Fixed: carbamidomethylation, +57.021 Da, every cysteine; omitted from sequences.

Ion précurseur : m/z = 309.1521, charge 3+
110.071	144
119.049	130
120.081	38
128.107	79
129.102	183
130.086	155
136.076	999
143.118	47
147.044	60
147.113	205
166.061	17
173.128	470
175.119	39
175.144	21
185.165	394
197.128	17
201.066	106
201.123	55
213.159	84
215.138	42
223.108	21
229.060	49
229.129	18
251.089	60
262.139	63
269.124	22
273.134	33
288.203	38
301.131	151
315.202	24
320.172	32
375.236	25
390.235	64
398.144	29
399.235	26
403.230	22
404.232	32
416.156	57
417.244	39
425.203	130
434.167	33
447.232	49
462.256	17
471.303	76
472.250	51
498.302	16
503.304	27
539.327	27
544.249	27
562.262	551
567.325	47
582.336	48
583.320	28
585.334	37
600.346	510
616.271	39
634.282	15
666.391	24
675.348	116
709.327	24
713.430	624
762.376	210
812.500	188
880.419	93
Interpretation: YSIHYDK
Probability correct: 99%
Modified residues: none; Theoretical neutral mass: 924.4341 Da; Mass error: +0.4 ppm; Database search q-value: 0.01; Observed mass: 924.434 Da; Order not fixed by the main ion series: none
Peak labels:
110.071,immonium H
129.102,y1-H2O
130.086,y1-NH3
136.076,immonium Y
147.113,y1
223.108,a2
262.139,y2
416.156,HYD internal
425.203,y3
544.249,y4-H2O
562.262,y4
675.348,y5
762.376,y6

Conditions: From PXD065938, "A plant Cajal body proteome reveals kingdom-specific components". The sample was taken from Nicotiana benthamiana. The sample: material: leaf nuclear fractions and isolated Cajal bodies; extract: fluorescence-activated sorted nuclei and particles, crosslink reversed; method: label-free, Orbitrap Exploris 480, top20 HCD; pooled peak list. Cleavage enzyme: trypsin. Fragment m/z values are singly charged equivalents where a charge could be assigned, and as recorded otherwise.